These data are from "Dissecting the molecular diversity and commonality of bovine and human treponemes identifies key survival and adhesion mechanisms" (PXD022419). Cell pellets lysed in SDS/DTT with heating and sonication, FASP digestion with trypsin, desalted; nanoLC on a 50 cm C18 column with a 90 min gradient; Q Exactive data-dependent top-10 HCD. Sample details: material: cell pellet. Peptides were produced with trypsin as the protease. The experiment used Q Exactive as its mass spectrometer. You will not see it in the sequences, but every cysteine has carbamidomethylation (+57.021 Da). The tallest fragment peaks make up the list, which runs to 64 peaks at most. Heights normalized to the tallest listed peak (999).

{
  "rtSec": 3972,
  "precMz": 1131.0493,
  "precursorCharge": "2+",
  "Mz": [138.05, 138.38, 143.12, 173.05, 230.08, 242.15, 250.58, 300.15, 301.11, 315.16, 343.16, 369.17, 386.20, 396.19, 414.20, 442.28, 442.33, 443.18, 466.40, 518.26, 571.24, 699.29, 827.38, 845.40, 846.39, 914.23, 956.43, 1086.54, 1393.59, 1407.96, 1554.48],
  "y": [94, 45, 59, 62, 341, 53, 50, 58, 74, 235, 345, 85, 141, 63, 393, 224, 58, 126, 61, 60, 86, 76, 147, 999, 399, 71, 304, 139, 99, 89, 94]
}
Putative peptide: DGGIAIDEGTFVLQPTEDQQK (prob. 0.90)
Mods: none
Theoretical neutral mass: 2260.0859 Da
Error: -0.8 ppm
Bonds covered: 7 of 20
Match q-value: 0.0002
Neutral mass: 2260.084 Da
Peak assignments: 173.05 b2, 230.08 b3, 242.15 int LQ, 315.16 a4, 343.16 b4, 386.20 y3-NH3, 396.19 b5-H2O, 414.20 b5, 443.18 int PTED, 518.26 y4, 699.29 int PTEDQQ, 827.38 y7-H2O, 845.40 y7, 956.43 y8-NH3, 1086.54 y9